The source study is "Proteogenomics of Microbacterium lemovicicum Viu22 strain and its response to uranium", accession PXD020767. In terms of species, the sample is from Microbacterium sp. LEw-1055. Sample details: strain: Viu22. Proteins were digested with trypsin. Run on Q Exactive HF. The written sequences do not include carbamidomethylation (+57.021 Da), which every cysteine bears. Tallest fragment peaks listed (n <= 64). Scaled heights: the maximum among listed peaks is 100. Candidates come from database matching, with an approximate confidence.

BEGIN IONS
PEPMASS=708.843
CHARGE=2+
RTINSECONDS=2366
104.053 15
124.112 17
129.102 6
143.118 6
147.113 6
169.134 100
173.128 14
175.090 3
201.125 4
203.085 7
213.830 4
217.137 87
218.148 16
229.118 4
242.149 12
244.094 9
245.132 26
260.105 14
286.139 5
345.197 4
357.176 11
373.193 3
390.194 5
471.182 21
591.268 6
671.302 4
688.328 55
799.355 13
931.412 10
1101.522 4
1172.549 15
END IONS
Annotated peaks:
y1 +K	147.11
y2 +A	218.15
y4 +GD	390.19
y6 +SN	591.27
y7 +P	688.33
y9 +DQ	931.41
y11 +GL	1101.52
y12 +A	1172.55
b2 +IM	245.13
b4 +AG	373.19
y1-H2O	129.10
y2-NH3	201.13
y7-NH3	671.30
y8-NH3	799.36
a2	217.14
a4	345.20
internal MA-CO	175.09
internal MA	203.09
internal LD	229.12
internal AGL	242.15
internal DQ	244.09
internal MAG	260.11
internal GLD	286.14
internal LDQ	357.18
internal PSNGD	471.18
immonium M	104.05
Interpretation: IMAGLDQPSNGDAK (0.99)
Formula: C58H97N17O22S
Calculated mass: 1415.6715 Da
Intensity explained: 72%
Bond coverage: 9 of 13
Residues the ladder does not order: I1-M2, D6-Q7, S9-N10, G11-D12